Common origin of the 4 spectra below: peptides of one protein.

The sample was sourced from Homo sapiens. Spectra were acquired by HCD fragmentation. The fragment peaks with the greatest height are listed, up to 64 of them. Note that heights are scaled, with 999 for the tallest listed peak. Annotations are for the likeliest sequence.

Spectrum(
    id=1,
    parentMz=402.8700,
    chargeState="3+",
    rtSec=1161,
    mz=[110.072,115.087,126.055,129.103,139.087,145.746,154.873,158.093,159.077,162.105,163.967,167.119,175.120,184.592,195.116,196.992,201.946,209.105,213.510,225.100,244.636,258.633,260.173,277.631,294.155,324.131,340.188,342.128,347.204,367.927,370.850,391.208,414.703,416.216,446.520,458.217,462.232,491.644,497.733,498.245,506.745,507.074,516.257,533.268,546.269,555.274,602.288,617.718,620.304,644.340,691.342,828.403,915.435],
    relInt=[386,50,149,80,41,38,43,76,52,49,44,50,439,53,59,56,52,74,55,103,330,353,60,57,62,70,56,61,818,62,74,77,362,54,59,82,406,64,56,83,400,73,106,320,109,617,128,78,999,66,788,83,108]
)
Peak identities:
620.304: y6
347.204: y3
691.342: y7
555.274: y11++
175.120: y1
462.232: y4
506.745: y10++
110.072: immonium H
414.703: y8++
258.633: b5++
533.268: y5
602.288: y6-H2O
546.269: y11-H2O++
915.435: y9
516.257: b5
225.100: internal SH
828.403: y8
498.245: b5-H2O
458.217: y9++
158.093: y1-NH3
209.105: internal HA
294.155: b6++
195.116: b2
497.733: y10-H2O++
159.077: internal AS
167.119: a2
Best hit: PPPSHASADATR
Probability: 99%
Other contenders: nothing close

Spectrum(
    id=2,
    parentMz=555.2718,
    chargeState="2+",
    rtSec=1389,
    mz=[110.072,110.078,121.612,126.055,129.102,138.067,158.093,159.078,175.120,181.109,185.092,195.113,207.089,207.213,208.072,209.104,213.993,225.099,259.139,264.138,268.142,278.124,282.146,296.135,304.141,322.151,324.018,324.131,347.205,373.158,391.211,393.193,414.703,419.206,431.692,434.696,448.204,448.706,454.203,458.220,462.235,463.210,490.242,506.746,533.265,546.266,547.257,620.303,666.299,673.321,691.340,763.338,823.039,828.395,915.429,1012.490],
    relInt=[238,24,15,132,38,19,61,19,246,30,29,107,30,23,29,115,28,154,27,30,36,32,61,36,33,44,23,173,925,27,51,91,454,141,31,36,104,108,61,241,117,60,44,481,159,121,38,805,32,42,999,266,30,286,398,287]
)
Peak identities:
691.340: y7
347.205: y3
620.303: y6
506.746: y10++
414.703: y8++
915.429: y9
1012.490: y10
828.395: y8
763.338: b8
175.120: y1
458.220: y9++
110.072: immonium H
533.265: y5
225.099: internal SH
419.206: b4
546.266: prec-H2O++
462.235: y4
209.104: internal HA
195.113: b2
393.193: internal PSHA
158.093: y1-NH3
282.146: b3
391.211: a4
322.151: internal PSH
490.242: b5
673.321: y7-H2O
296.135: internal SHA
304.141: internal PSH-H2O
278.124: internal SHA-H2O
181.109: internal HA-CO
207.089: internal SH-H2O
264.138: b3-H2O
185.092: internal PS
259.139: y2-NH3
159.078: internal AS
Best hit: PPSHASADATR
Probability: 99%
Other contenders: nothing close

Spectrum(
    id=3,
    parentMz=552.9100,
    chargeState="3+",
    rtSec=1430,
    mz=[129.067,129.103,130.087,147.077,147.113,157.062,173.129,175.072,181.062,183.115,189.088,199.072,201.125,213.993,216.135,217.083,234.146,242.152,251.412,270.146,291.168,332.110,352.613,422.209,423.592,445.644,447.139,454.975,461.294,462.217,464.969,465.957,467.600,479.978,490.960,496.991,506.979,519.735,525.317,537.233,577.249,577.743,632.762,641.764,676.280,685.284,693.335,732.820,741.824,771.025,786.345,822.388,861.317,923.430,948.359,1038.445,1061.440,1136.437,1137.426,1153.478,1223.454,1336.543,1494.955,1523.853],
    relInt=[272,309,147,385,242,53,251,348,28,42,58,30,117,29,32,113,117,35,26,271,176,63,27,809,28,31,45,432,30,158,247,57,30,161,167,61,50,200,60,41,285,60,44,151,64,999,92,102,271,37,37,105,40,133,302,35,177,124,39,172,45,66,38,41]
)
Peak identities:
685.284: y12++
422.209: y4
147.077: a2
175.072: b2
129.103: y1-H2O
577.249: y10++
270.146: b3-H2O
741.824: y13++
173.129: internal SL-CO
147.113: y1
519.735: y9++
291.168: y3
1153.478: y10
462.217: y8++
641.764: y11++
130.087: y1-NH3
923.430: y8
1136.437: y10-NH3
234.146: y2
201.125: internal SL
217.083: internal SE
822.388: y7
732.820: y13-H2O++
693.335: y6
676.280: y12-H2O++
332.110: internal SED
189.088: internal SE-CO
157.062: b2-H2O
447.139: internal SEDD
632.762: y11-H2O++
183.115: internal SL-H2O
537.233: y5
1038.445: y9
216.135: y2-H2O
199.072: internal SE-H2O
Best hit: SSLSEDDTERDMGSK
Probability: 99%
Other contenders: nothing close

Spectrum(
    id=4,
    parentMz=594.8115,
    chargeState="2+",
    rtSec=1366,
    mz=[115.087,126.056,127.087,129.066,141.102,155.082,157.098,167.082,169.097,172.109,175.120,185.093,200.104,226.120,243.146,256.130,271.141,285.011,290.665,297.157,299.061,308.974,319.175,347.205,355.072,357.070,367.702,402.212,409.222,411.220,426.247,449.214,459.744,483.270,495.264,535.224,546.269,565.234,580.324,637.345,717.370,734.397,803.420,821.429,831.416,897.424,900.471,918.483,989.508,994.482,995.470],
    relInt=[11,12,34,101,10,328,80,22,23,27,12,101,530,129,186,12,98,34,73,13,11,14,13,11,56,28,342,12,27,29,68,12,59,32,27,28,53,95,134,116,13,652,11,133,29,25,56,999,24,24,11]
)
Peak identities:
918.483: y10
734.397: y8
200.104: b3
367.702: y8++
155.082: internal PG
243.146: a4
580.324: y6
821.429: y9
637.345: y7
129.066: b2
185.093: internal PS
271.141: b4
157.098: internal PS-CO
426.247: y4
459.744: y10++
900.471: y10-H2O
127.087: internal PG-CO
483.270: y5
411.220: y9++
409.222: y4-NH3
495.264: y11++
172.109: a3
169.097: internal AP
167.082: internal PS-H2O
319.175: y7++
717.370: y8-NH3
297.157: internal GAAP
175.120: y1
256.130: internal APS
402.212: y9-H2O++
803.420: y9-H2O
141.102: internal AP-CO
Best hit: AGAAPSPGPGPGPR
Probability: 99%
Other contenders: nothing close

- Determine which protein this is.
  PWWP domain-containing DNA repair factor 3A (PWWP3A, Q2TAK8).

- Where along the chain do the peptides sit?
  SSLSEDDTERDMGSK (232-246), AGAAPSPGPGPGPR (321-334), PPPSHASADATR (347-358), PPSHASADATR (348-358).

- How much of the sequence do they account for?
  The coverage comes to 41 of 710 residues, or 6%.